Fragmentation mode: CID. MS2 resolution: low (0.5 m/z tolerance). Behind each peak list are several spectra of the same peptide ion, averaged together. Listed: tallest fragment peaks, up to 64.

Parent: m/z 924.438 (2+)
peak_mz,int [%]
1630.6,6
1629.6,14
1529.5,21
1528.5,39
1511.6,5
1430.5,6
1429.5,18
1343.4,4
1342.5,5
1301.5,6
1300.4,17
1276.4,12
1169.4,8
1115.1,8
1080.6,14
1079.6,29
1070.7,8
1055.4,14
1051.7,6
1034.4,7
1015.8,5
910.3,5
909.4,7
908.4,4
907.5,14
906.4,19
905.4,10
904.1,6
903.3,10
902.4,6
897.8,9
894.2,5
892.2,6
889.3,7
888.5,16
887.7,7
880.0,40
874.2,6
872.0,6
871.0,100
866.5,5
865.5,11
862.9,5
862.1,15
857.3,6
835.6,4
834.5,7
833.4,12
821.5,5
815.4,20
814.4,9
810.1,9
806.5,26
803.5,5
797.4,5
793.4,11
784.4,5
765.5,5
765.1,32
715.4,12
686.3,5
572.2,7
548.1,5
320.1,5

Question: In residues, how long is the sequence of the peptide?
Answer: 16 residues.

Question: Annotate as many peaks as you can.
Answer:
- y3 +TEA, 320.1
- y5 +EV, 548.1
- y9, 1034.4
- y11 +NQ, 1276.4
- b5, 572.2
- b6 +N, 686.3
- b7 +Q, 814.4
- b9 +LQ, 1055.4
- b10 +N, 1169.4
- b11 +M, 1300.4
- b12 +E, 1429.5
- b13 +V, 1528.5
- b14 +T, 1629.6
- y8-H2O, 903.3
- b8-H2O, 909.4
- b13-NH3, 1511.6
- b11 isotope, 1301.5
- b12 isotope, 1430.5
- b13 isotope, 1529.5
- b14 isotope, 1630.6

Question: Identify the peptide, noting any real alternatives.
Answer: EVTLENQLQNMEVTEA
Estimated confidence: secure, 99%

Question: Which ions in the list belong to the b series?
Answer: b5, b6, b7, b9, b10, b11, b12, b13 and b14.

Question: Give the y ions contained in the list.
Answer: y3, y5, y9 and y11.

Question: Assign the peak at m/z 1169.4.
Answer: The annotation at m/z 1169.4 is b10, which stands for the first 10 residues (EVTLENQLQN), charge 1+.

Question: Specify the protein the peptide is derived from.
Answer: Serine--tRNA ligase, cytoplasmic (Sars1, Q6P799), residues 497 to 512.